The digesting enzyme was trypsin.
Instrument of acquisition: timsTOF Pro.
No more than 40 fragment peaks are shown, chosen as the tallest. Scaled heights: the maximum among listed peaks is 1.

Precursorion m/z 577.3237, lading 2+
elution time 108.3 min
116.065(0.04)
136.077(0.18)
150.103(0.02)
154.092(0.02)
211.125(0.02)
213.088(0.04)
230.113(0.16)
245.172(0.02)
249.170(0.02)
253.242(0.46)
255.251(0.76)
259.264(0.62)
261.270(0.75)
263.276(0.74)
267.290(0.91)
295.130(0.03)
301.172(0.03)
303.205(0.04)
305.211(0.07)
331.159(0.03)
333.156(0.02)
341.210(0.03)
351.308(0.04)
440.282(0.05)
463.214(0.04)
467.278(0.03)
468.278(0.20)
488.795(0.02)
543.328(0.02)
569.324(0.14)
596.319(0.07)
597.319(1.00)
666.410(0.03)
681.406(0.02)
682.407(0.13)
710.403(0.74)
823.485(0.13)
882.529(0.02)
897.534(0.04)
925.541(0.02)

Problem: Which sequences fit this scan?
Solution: (+304.21)-YEILTPN
Assignment confidence: strong

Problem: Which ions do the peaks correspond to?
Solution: y(2) at 230.113; y(3) at 331.159; b(1) at 468.278; b(2) at 597.319; b(3) at 710.403; b(4) at 823.485; y(2)-NH3 at 213.088; a(1) at 440.282; a(2) at 569.324; a(3) at 682.407; immonium Y at 136.077; whole tag at 305.211